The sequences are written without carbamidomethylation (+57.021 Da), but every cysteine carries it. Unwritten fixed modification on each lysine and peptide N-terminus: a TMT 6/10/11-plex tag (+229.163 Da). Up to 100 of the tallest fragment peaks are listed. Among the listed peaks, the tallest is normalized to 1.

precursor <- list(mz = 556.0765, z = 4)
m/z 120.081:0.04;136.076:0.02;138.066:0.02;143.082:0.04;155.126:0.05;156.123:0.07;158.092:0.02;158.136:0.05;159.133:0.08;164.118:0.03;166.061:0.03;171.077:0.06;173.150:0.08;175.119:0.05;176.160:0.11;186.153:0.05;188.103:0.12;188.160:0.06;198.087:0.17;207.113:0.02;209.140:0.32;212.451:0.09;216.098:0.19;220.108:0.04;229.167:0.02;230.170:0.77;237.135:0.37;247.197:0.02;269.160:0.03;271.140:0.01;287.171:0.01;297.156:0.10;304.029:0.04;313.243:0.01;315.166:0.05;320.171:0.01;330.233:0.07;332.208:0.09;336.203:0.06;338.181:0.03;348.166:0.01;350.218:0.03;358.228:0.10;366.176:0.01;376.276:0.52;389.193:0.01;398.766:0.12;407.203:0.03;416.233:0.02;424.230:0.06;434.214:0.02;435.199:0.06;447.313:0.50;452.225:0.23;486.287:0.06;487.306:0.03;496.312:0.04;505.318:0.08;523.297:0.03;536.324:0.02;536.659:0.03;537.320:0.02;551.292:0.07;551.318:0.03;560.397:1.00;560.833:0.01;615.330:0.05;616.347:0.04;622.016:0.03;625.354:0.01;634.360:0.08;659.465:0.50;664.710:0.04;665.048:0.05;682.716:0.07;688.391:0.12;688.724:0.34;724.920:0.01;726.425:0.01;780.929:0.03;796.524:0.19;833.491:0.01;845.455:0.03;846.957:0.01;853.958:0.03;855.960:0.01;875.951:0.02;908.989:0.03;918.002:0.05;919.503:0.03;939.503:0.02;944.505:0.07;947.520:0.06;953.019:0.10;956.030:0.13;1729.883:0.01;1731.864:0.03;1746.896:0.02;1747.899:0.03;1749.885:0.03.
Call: QQEKEEKEEK - 90%
Mods: only the fixed ones; Chemical formula: C85[13C]16H169N19[15N]4O31; Precursor error: -0.2 ppm; Intensity explained: 22%; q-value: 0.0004; Taxon: Mus musculus; Measured neutral mass: 2220.277 Da
Fragment matches: 376.276 [y1+]; 505.318 [y2+]; 634.360 [y3+]; 496.312 [y4++]; 560.833 [y5++]; 625.354 [y6++]; 536.324 [y7+++]; 358.228 [b1+]; 486.287 [b2+]; 615.330 [b3+]; 551.318 [b5++]; 487.306 [y2-H2O+]; 616.347 [y3-H2O+]; 330.233 [a1+]; 230.170 [whole tag]; 536.659 [y7+++ iso1]

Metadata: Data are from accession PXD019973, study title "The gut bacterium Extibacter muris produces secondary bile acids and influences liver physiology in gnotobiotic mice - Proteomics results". Biological source: Mus musculus. Mice were colonized from birth with the minimal microbiota Oligo-MM with or without Extibacter muris and fed a low-fat or high-fat diet for eight weeks. Liver proteomes were measured by TMT-labelled untargeted proteomics to assess the effect of E. muris colonization. The sample: material: liver. The proteins underwent trypsin digestion. The data come from Q Exactive HF.